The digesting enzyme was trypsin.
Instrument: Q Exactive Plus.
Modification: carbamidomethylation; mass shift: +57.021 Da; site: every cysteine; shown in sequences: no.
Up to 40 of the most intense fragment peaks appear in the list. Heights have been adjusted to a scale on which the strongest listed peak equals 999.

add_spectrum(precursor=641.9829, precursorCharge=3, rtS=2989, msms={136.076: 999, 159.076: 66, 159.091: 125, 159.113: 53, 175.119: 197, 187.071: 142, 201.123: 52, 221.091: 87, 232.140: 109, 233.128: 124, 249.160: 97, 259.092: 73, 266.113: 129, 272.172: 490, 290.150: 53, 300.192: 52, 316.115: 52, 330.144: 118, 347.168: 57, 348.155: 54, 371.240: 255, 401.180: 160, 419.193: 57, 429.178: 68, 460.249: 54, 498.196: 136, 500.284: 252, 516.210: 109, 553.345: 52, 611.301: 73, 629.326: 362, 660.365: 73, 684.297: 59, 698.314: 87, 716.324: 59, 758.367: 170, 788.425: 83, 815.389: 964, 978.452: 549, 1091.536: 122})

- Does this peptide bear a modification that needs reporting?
  No, there is none to report.

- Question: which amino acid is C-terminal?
  Arginine [R].

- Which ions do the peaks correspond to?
  y(1) 175.119 | y(2) 272.172 | y(3) 371.240 | y(4) 500.284 | y(5) 629.326 | y(6) 758.367 | y(7) 815.389 | y(8) 978.452 | y(9) 1091.536 | b(2) 187.071 | b(3)-H2O 266.113 | b(4)-H2O 429.178 | b(5)-H2O 516.210 | b(7)-H2O 716.324 | a(2) 159.076 | internal SI 201.123 | internal YG 221.091 | internal EE 259.092 | internal ISV 300.192 | internal GEE 316.115 | internal PYS-H2O 330.144 | internal PYS 348.155 | immonium Y 136.076

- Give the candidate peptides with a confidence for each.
  EGPYSISVLYGEEEVPR, probability 99%

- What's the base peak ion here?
  The peak at m/z 136.076 belongs to immonium Y, i.e. the immonium ion of tyrosine.

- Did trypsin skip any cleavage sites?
  Missed cleavages: none.

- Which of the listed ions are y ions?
  y1, y2, y3, y4, y5, y6, y7, y8 and y9.

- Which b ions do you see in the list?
  b2.